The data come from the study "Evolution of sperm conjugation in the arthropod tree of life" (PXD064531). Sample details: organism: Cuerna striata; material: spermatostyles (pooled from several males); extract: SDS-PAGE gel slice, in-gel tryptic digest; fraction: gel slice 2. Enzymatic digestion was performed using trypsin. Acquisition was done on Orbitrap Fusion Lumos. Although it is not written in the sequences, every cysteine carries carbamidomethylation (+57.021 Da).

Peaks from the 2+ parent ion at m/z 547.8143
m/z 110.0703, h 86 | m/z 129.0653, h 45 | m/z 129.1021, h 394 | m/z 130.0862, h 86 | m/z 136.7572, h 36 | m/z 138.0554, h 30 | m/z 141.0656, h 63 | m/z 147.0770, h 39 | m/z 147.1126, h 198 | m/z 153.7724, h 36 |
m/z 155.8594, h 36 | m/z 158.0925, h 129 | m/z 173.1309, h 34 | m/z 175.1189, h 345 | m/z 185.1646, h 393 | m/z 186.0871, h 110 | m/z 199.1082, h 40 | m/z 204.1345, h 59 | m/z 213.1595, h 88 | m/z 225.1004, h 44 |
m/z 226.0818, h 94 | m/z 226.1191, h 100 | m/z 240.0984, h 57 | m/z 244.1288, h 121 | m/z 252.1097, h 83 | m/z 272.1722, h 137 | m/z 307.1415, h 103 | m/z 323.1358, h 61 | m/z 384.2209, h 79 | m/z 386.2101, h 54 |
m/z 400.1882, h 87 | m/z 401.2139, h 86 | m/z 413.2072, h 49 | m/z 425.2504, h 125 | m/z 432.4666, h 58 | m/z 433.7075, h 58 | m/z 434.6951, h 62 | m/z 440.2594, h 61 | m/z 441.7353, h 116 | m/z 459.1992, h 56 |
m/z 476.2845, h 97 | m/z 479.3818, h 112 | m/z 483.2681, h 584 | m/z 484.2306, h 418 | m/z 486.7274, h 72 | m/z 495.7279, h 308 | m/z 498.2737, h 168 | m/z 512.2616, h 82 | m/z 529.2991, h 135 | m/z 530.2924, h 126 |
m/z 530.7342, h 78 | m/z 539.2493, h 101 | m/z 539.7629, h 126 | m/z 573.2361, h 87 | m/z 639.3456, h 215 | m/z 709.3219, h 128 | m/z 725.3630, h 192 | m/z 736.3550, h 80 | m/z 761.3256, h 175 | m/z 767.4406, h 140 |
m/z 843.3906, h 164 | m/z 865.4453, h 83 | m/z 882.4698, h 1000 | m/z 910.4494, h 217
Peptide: VIDKYSNKK (prob. 0.99)
PTMs: none; Formula: C49H83N13O15; Monoisotopic mass: 1093.6132 Da; Bonds covered: 6 of 8; Observed mass: 1093.614 Da; Order taken from the database: S6-K8
Ions assigned:
- y(1)-H2O, 129.10
- y(1)-NH3, 130.09
- y(1), 147.11
- a(2), 185.16
- b(2), 213.16
- y(6)^2+, 384.22
- y(7)^2+, 441.74
- y(4), 476.28
- y(8)^2+, 498.27
- y(5), 639.35
- y(6), 767.44
- y(7)-NH3, 865.45
- y(7), 882.47